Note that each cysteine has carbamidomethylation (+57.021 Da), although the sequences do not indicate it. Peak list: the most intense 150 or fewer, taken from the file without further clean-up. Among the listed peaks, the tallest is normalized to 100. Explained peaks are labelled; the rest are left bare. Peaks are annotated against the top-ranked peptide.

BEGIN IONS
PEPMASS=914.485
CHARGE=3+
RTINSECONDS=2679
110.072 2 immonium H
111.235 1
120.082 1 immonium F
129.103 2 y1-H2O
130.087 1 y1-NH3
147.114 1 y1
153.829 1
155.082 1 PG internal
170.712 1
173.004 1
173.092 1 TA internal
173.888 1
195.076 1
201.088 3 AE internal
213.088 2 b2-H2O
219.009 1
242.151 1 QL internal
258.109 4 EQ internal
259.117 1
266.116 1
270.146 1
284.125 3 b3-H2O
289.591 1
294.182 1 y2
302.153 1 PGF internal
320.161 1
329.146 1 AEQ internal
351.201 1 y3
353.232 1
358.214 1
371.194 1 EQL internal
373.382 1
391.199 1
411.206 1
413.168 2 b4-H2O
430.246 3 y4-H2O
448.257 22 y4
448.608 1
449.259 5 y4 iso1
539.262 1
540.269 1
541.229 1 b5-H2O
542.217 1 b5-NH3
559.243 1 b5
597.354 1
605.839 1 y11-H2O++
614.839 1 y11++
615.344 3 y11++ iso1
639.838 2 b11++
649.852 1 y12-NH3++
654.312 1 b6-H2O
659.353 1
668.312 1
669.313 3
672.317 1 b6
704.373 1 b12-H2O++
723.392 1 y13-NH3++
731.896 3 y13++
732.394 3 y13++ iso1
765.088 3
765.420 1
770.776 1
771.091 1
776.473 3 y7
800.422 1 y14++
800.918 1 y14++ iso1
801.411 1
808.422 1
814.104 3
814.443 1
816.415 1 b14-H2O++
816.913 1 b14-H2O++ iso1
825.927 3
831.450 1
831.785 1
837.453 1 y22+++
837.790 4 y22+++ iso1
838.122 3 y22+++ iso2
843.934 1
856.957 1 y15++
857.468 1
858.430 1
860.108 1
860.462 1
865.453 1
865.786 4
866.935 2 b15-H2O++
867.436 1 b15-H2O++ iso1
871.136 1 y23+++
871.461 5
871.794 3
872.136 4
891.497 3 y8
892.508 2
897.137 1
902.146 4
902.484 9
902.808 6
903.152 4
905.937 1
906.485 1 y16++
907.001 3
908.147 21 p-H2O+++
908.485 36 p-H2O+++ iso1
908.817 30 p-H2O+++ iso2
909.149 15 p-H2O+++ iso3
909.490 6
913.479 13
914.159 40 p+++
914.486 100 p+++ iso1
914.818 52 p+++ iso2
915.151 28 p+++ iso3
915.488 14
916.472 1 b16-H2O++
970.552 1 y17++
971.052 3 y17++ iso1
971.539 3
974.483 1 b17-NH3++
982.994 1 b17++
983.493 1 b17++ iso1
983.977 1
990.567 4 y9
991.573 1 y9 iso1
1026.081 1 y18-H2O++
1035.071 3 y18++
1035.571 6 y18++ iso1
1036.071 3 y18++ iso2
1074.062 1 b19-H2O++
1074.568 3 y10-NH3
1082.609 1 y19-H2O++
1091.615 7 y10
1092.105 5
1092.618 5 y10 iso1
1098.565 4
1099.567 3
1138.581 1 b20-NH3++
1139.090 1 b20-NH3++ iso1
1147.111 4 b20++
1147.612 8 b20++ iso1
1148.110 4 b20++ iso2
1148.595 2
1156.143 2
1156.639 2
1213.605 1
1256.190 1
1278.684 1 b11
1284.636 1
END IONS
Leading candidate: ETAEQLEKVLHFSHTVDSLKPGFK via the M+1 peak
Probability correct: 90%
PTMs: none; Molecular formula: C124H194N32O38; Calculated mass: 2739.4232 Da; Cleavages seen: 18 of 23; Observed mass: 2740.433 Da (M+1 peak); Order not shown by the fragments: A3-Q5, F12-S13, S18-K20

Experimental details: The sample comes from Homo sapiens. The peptide ions were fragmented by HCD.